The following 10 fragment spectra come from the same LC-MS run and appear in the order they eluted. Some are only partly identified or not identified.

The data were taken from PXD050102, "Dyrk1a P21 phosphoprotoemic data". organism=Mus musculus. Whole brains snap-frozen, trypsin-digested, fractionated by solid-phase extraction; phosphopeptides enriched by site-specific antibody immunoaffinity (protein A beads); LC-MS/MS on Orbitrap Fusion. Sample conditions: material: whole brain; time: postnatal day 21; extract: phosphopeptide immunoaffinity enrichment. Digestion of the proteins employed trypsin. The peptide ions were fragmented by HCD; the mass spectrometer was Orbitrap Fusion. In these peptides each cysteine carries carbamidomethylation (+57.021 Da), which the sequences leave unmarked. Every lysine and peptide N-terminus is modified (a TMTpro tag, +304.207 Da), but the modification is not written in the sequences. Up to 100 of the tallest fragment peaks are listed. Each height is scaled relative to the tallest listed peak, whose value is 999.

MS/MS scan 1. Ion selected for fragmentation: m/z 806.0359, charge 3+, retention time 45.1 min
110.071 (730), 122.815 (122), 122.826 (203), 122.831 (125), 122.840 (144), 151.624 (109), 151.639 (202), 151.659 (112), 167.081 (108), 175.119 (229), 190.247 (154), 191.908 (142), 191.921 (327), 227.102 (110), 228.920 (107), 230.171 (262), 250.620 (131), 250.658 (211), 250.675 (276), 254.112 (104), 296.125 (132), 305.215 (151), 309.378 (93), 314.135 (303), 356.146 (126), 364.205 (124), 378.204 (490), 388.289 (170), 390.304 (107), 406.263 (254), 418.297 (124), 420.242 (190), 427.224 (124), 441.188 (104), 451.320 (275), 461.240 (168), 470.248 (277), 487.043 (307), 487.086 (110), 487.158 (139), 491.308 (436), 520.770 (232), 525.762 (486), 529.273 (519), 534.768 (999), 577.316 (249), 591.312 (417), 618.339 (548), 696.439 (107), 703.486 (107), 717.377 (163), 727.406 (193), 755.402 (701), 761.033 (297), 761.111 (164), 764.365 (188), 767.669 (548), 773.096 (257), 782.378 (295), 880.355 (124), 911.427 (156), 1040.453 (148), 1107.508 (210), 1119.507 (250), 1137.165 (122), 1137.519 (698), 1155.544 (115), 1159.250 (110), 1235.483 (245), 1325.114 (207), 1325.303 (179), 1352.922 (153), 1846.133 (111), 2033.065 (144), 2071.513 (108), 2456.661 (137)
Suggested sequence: TPDHPSELPEEPSS(ph)PQER, good; else TPDHPSELPEEPS(ph)SPQER, speculative
Localization is not certain.
Peak identities for the first candidate: immonium H 110.071, y1+ 175.119, internal-PE 227.102, internal-PSE-H2O 296.125, whole tag 305.215, internal-PSE 314.135, internal-PEE 356.146, b4++ 378.204, b1+ 406.263, b6-H2O++ 461.240, b6++ 470.248, b7-H2O++ 525.762, y4+ 529.273, b7++ 534.768, b8++ 591.312, b3+ 618.339, a4+ 727.406, b4+ 755.402, y7-H3PO4+ 782.378, y7+ 880.355, y8-H3PO4+ 911.427, y10-H3PO4+ 1137.519, y10+ 1235.483

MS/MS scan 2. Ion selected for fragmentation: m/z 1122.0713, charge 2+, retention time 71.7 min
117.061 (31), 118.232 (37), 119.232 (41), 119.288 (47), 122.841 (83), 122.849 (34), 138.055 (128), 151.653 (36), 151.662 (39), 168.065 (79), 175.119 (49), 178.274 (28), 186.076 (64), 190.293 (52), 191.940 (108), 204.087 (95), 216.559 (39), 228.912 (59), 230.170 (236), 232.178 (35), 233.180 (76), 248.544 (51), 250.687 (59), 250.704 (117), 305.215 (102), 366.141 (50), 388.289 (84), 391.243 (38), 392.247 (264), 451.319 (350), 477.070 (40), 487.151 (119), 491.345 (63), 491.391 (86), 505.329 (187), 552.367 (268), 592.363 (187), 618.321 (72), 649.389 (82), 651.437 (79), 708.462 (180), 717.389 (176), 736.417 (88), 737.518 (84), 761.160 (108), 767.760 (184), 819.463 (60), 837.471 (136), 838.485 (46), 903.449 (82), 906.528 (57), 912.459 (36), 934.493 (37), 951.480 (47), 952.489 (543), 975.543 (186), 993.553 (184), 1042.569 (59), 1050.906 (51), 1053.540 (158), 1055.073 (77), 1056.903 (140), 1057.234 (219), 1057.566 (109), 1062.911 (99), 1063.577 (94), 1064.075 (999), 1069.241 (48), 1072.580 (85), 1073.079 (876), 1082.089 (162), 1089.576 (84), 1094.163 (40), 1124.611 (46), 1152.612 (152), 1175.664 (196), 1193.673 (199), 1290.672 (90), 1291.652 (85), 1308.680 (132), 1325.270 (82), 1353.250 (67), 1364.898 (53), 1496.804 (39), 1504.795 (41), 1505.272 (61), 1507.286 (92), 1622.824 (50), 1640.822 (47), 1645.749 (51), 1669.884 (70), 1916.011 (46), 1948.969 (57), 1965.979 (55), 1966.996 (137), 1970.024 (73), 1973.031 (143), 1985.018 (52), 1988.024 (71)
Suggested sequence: SLSGSTN(deam)T(ph)VSSEGVTK, good
Peak identities: whole tag 305.215, b1+ 392.247, y1+ 451.319, b2+ 505.329, y2+ 552.367, b3+ 592.363, b4+ 649.389, y3+ 651.437, y4+ 708.462, b5+ 736.417, b6-H2O+ 819.463, b6+ 837.471, y6-H2O+ 906.528, b7-H2O+ 934.493, b7+ 952.489, y7-H2O+ 993.553, precursor-H3PO4++ 1073.079, y9-H3PO4+ 1193.673, y9+ 1291.652, b11-H3PO4+ 1308.680, y12-H3PO4+ 1496.804, y14-H3PO4+ 1640.822

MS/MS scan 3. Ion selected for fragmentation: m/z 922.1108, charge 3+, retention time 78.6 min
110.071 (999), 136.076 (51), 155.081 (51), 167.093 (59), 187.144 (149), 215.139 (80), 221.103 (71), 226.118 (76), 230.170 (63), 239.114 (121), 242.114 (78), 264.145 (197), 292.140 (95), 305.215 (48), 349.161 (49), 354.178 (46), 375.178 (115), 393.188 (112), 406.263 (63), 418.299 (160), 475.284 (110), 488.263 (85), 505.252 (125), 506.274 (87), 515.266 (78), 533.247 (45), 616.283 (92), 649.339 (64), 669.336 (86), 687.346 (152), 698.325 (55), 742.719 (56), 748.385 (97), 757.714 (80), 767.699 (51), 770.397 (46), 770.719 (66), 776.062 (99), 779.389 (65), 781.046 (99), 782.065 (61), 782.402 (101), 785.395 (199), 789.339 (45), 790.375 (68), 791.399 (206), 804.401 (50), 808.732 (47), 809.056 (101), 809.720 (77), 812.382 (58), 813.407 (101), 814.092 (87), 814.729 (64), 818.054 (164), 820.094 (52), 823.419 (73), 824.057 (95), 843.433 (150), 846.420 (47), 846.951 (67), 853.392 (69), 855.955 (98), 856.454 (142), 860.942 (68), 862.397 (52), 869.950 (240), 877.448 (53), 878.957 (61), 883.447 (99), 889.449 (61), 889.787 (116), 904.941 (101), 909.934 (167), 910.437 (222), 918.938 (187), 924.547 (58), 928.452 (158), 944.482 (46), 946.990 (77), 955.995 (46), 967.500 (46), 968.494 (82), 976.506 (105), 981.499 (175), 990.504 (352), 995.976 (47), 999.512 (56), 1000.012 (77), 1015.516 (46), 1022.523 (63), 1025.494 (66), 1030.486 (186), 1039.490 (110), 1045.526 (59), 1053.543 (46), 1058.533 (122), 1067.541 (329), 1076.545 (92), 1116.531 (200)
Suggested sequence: TS(ph)SESIYSRPGSSIPGSPGHTIY, fair; else TSS(ph)ESIYSRPGSSIPGSPGHTIY, speculative
Localization is not certain.
Peak identities for the first candidate: immonium H 110.071, immonium Y 136.076, internal-PG 155.081, internal-TI-CO 187.144, internal-TI 215.139, internal-HT-H2O 221.103, internal-HT 239.114, internal-PGS 242.114, internal-PGH 292.140, whole tag 305.215, internal-PGHT 393.188, b1+ 406.263, b2-H3PO4+ 475.284, internal-PGHTI 506.274, y4-H2O+ 515.266, internal-PGSPGH 533.247, b9-H3PO4++ 649.339, y6-H2O+ 669.336, y6+ 687.346, b9++ 698.325, b4+ 789.339, b13-H3PO4++ 813.407, b13-H2O++ 853.392, b13++ 862.397, b14-H3PO4++ 869.950, precursor-H3PO4+++ 889.449, precursor-H3PO4+++ isotope 889.787, b14-H2O++ 909.934, y9-H2O+ 910.437, b14++ 918.938, y9+ 928.452, b16-H3PO4++ 946.990, b17-H3PO4++ 990.504, b16++ 995.976, b17-H2O++ 1030.486, b17++ 1039.490, b19-H3PO4++ 1067.541, b19++ 1116.531

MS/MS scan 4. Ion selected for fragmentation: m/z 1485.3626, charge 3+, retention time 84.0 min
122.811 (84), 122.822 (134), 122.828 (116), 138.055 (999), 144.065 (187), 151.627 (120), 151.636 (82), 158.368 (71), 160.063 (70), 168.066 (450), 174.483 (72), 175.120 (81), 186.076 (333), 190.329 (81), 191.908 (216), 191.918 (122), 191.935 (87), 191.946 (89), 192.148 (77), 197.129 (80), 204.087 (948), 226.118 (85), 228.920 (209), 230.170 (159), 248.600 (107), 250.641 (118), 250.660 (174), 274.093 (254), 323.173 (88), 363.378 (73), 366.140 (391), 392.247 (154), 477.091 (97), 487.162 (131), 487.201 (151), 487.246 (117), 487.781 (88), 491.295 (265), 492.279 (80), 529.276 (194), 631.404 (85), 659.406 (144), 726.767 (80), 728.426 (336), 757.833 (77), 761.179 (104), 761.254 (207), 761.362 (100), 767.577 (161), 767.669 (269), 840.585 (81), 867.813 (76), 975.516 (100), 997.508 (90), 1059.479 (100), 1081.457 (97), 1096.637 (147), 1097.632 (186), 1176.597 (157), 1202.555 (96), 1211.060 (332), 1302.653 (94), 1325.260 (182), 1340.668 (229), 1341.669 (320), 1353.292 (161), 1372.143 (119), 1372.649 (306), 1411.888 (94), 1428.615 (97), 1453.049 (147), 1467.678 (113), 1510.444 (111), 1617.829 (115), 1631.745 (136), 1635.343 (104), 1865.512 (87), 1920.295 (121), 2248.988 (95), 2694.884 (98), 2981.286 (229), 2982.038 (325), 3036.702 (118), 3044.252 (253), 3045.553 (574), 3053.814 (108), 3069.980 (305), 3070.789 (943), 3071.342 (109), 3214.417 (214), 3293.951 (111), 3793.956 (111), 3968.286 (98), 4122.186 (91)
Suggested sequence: SGPIS(ph)PASIPGSQM(ox)PPQPPGSQSESSSHPALSQSPMPQER with an M+1 precursor, fair; else SGPIS(ph)PASIPGSQ(deam)M(ox)PPQPPGSQSESSSHPALSQSPMPQER, speculative
A deamidated peptide is hard to tell from a heavier isotope of the unmodified one.
Peak identities for the first candidate: y1+ 175.120, b1+ 392.247, y4+ 529.276, b4+ 659.406, b5-H3PO4+ 728.426, b9-H3PO4+ 1096.637, b9-H3PO4+ isotope 1097.632, b9-H2O+ 1176.597, y23-NH3++ 1202.555, y23++ 1211.060, y12+ 1340.668, y12+ isotope 1341.669, y26++ 1372.143, y26++ isotope 1372.649

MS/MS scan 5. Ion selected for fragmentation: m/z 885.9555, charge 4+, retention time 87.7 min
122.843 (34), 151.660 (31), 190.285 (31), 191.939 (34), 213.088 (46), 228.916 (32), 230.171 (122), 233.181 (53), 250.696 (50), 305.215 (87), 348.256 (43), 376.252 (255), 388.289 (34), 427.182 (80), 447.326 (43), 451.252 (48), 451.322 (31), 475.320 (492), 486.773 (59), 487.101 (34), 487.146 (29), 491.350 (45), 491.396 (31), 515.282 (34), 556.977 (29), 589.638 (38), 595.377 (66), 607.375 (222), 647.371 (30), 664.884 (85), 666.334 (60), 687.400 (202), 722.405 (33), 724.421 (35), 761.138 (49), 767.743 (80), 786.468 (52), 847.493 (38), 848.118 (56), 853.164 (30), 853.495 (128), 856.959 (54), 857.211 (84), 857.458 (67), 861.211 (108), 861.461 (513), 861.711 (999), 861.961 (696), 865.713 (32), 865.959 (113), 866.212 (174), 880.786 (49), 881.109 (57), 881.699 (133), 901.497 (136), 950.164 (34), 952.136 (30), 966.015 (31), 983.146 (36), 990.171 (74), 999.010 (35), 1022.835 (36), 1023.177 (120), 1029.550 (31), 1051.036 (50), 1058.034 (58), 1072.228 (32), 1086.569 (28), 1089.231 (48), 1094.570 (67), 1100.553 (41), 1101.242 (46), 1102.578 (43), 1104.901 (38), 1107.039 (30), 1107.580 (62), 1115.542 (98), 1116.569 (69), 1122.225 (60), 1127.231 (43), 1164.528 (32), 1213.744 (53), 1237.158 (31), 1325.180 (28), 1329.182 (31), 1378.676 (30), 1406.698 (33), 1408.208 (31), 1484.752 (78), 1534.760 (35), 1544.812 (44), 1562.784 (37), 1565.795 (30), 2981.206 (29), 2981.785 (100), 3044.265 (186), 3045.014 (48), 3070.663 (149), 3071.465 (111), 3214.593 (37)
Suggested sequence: AVPN(deam)VDAGSIISDT(ph)ERSDDGKESGK, good
Peak identities: whole tag 305.215, a1+ 348.256, b1+ 376.252, internal-PN(deam)VD 427.182, a2+ 447.326, y1+ 451.322, b2+ 475.320, y3+ 595.377, y6++ 607.375, y7++ 664.884, y12+++ 666.334, b4+ 687.400, y8++ 722.405, y4+ 724.421, b5+ 786.468, precursor-H3PO4++++ 861.461, precursor-H3PO4++++ isotope 861.711, precursor-H3PO4++++ 2nd isotope 861.961, y19+++ 880.786, precursor-NH3++++ 881.699, b6+ 901.497, y21+++ 952.136, y12++ 999.010, y23+++ 1022.835, y23+++ isotope 1023.177, b8+ 1029.550, y14-H3PO4++ 1051.036, b18-H3PO4++ 1058.034, b18++ 1107.039, y15-H3PO4++ 1107.580, b19-H3PO4++ 1115.542, b9+ 1116.569, b19++ 1164.528, y6+ 1213.744, y20-H3PO4++ 1329.182, y23-H3PO4++ 1484.752, b13+ 1544.812

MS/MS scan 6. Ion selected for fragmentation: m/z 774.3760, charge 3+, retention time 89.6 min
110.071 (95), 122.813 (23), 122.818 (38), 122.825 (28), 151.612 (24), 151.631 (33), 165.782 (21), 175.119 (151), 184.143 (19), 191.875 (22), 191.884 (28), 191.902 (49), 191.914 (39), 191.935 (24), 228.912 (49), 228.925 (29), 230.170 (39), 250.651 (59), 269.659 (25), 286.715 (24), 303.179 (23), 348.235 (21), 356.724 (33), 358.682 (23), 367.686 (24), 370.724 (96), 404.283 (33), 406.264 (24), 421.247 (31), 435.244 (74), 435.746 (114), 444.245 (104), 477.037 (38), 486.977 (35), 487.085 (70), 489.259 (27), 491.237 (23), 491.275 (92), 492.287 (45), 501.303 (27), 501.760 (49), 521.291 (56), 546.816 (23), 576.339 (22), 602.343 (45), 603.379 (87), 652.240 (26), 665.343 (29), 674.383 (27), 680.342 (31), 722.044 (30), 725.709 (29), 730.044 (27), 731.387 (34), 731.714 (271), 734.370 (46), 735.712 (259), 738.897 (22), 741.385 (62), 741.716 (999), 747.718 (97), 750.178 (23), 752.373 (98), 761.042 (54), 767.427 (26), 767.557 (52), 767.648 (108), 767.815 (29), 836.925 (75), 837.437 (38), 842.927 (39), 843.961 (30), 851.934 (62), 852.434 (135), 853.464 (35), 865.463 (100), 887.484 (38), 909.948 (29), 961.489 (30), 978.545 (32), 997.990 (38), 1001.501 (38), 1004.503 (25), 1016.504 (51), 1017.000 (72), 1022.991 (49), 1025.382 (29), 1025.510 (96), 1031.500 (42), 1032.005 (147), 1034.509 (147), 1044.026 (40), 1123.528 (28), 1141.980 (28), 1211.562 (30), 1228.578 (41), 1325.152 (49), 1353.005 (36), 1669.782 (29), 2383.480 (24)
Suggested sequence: TN(deam)GS(ph)SLLSSSDRELWQR, good
Peak identities: y1+ 175.119, y2+ 303.179, b1+ 406.264, y6-H2O++ 435.244, y6++ 444.245, y3+ 489.259, y7++ 501.760, b2+ 521.291, y4+ 602.343, y11-NH3++ 680.342, y5+ 731.387, b5-H3PO4+ 734.370, precursor-H3PO4+++ 741.716, y15-H3PO4++ 851.934, y6+ 887.484

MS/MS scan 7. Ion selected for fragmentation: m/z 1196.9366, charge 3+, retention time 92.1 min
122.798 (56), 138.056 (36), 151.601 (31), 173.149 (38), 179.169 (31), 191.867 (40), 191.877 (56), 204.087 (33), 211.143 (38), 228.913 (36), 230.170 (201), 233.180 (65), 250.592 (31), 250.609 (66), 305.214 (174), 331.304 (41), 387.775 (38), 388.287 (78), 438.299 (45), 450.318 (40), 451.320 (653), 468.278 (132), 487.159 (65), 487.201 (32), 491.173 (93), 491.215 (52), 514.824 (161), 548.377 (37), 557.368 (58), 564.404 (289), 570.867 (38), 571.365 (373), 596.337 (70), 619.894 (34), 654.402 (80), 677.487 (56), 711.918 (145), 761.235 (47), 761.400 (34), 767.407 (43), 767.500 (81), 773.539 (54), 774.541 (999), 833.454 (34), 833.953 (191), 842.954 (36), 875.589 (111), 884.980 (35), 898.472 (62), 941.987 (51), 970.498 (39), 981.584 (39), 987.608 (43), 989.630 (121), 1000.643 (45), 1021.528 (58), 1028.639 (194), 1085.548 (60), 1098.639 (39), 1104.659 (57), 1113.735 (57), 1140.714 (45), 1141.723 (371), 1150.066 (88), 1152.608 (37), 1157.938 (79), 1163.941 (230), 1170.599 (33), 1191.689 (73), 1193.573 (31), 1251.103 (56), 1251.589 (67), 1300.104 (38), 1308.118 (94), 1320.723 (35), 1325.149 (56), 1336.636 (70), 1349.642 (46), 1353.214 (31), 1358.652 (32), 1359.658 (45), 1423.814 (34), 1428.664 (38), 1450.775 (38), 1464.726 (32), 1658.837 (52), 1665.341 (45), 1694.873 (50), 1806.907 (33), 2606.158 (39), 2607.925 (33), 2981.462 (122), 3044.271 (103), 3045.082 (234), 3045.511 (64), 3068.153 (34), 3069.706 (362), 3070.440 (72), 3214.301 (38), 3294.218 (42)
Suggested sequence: YQKLPS(ph)DEDESGTEESDNTPLLK with an M+1 precursor, firm
Peak identities: internal-LP 211.143, whole tag 305.214, y4++ 387.775, y5++ 438.299, y1+ 451.320, b1+ 468.278, b3++ 514.824, y2+ 564.404, b4++ 571.365, b2+ 596.337, b5++ 619.894, b6-H3PO4++ 654.402, y3+ 677.487, b7-H3PO4++ 711.918, y11-NH3++ 767.407, y4+ 774.541, b9-H3PO4++ 833.953, y5+ 875.589, b10-H3PO4++ 898.472, b11-H3PO4++ 941.987, b12-H3PO4++ 970.498, y6+ 989.630, a3+ 1000.643, b3+ 1028.639, b14-H3PO4++ 1085.548, y7+ 1104.659, a4+ 1113.735, b4+ 1141.723, b15-H3PO4++ 1150.066, precursor-H3PO4+++ 1163.941, y8+ 1191.689, b16-H3PO4++ 1193.573, b17-H3PO4++ 1251.103, b18-H3PO4++ 1308.118, y9+ 1320.723, b19-H3PO4++ 1358.652, y13+ 1694.873, y14-NH3+ 1806.907

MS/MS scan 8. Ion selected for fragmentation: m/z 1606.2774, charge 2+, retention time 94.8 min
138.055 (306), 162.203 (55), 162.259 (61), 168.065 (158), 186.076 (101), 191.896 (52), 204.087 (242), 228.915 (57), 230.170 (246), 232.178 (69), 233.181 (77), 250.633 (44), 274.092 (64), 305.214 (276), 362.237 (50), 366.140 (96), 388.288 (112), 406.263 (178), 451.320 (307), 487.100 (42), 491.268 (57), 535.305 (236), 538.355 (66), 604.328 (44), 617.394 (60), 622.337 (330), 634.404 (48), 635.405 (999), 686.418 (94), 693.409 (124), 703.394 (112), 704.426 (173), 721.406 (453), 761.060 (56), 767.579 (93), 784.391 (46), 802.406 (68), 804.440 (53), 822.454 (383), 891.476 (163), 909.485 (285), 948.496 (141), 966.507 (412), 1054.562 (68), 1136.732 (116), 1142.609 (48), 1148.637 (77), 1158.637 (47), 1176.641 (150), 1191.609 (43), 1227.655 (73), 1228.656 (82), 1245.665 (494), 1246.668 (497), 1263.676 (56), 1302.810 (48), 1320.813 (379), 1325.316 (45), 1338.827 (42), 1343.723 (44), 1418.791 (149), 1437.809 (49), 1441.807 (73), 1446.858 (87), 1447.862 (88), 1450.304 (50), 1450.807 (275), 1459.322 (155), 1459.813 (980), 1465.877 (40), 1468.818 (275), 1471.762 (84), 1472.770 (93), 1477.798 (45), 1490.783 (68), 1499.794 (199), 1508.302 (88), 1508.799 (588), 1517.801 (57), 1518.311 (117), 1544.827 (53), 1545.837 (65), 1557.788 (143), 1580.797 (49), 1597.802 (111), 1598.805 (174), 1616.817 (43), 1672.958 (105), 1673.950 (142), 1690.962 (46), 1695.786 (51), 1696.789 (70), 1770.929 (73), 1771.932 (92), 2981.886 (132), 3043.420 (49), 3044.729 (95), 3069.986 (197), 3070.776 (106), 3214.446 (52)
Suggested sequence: TESVTSGPLS(ph)PEGS(ph)PSKS(ph)PSK, firm
Peak identities: whole tag 305.214, b1+ 406.263, y1+ 451.320, b2+ 535.305, y2+ 538.355, b3-H2O+ 604.328, y3-H2O+ 617.394, b3+ 622.337, y3+ 635.405, a4+ 693.409, b4-H2O+ 703.394, y4-H3PO4+ 704.426, b4+ 721.406, y4-H2O+ 784.391, y4+ 802.406, b5-H2O+ 804.440, b5+ 822.454, b6-H2O+ 891.476, b6+ 909.485, b7-H2O+ 948.496, b7+ 966.507, y5-H3PO4+ 1136.732, b9-H2O+ 1158.637, b9+ 1176.641, b10-H3PO4+ 1245.665, b10-H3PO4+ isotope 1246.668, y7-H3PO4+ 1320.813, y7+ 1418.791, b12-H3PO4+ 1471.762, b12-H3PO4+ isotope 1472.770, y9-H3PO4+ 1544.827, y9-H3PO4+ isotope 1545.837, b14-H3PO4+ 1695.786, b14-H3PO4+ isotope 1696.789, y11-H3PO4+ 1770.929, y11-H3PO4+ isotope 1771.932

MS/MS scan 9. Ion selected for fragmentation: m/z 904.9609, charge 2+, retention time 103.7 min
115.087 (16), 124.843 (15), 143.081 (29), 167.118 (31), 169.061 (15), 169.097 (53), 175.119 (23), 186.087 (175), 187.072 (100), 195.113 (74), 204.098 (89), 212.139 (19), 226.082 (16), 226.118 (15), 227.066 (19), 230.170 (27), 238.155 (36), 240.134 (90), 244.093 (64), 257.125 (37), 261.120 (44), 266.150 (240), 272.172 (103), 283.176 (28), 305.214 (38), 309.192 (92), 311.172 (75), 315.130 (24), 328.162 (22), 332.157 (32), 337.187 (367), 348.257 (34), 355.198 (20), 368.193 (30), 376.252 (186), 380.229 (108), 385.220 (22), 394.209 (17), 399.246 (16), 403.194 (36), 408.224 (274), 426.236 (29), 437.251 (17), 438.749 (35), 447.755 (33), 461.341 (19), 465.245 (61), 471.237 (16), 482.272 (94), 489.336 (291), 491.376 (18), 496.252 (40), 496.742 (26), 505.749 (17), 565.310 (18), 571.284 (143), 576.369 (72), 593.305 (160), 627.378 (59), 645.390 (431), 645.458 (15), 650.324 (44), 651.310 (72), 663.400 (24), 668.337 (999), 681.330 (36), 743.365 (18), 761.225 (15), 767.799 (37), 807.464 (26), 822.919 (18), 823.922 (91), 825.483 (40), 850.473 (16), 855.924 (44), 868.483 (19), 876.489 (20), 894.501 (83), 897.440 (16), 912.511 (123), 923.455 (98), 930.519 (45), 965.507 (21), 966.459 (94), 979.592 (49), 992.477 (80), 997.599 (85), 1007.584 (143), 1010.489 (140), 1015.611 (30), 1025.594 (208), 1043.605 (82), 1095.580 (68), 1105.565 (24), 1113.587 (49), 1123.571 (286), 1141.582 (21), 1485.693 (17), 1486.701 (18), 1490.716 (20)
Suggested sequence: ALSS(ph)PTSLPPAAAGQG, firm
Peak identities: internal-AA-CO 115.087, internal-AA 143.081, internal-PP-CO 167.118, internal-PA 169.097, y2-H2O+ 186.087, y2-NH3+ 187.072, internal-PP 195.113, y2+ 204.098, internal-PAA 240.134, y3-NH3+ 244.093, internal-AGQ 257.125, y3+ 261.120, internal-PPA 266.150, whole tag 305.214, internal-PAAA 311.172, y4-NH3+ 315.130, internal-AAGQ 328.162, y4+ 332.157, internal-PPAA 337.187, a1+ 348.257, internal-PAAAG 368.193, b1+ 376.252, y5+ 403.194, internal-PPAAA 408.224, a2+ 461.341, internal-PPAAAG 465.245, b2+ 489.336, internal-PAAAGQ 496.252, y7+ 571.284, b3+ 576.369, b4-H3PO4+ 645.390, y8-NH3+ 651.310, y8+ 668.337, b4+ 743.365, b6-H2O+ 923.455, b7-H3PO4+ 930.519, b7-H2O+ 1010.489, b8-H3PO4+ 1043.605, a8+ 1113.587, b8-H2O+ 1123.571, b8+ 1141.582

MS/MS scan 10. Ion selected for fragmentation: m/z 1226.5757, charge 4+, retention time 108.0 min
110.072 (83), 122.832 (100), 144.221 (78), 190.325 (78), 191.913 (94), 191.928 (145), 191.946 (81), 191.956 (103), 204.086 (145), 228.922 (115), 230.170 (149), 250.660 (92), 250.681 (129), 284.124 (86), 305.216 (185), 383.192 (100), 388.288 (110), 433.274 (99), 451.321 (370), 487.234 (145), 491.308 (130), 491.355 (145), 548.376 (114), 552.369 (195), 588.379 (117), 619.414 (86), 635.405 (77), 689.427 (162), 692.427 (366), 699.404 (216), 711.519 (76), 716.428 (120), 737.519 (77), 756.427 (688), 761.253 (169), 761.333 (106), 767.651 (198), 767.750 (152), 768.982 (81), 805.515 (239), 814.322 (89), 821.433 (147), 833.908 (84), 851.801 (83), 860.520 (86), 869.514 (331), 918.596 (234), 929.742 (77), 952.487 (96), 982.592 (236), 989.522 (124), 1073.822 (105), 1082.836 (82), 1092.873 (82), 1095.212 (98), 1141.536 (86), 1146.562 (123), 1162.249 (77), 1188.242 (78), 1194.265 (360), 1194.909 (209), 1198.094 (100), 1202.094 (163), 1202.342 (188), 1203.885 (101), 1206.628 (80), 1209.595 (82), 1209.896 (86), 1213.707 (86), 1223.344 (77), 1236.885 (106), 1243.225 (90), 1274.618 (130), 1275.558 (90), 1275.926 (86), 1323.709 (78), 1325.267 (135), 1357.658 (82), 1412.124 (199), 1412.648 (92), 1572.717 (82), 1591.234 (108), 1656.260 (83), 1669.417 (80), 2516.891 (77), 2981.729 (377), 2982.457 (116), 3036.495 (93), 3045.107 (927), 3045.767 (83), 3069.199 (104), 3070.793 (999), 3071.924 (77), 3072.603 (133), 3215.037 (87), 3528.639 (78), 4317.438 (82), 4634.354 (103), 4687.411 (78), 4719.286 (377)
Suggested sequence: QATESPAY(ph)GIPLKDGSEQTDEEAEGPFSDDEMVTHK with an M+2 precursor, speculative; else QATESPAYGIPLKDGS(ph)EQTDEEAEGPFSDDEMVTHK with an M+2 precursor, speculative; else QATESPAYGIPLKDGSEQT(ph)DEEAEGPFSDDEMVTHK with an M+2 precursor, speculative
Localization is not certain.
Peak identities for the first candidate: immonium H 110.072, whole tag 305.216, b1+ 433.274, y1+ 451.321, y2+ 588.379, y3+ 689.427, b5+ 821.433, y12++ 833.908, b7+ 989.522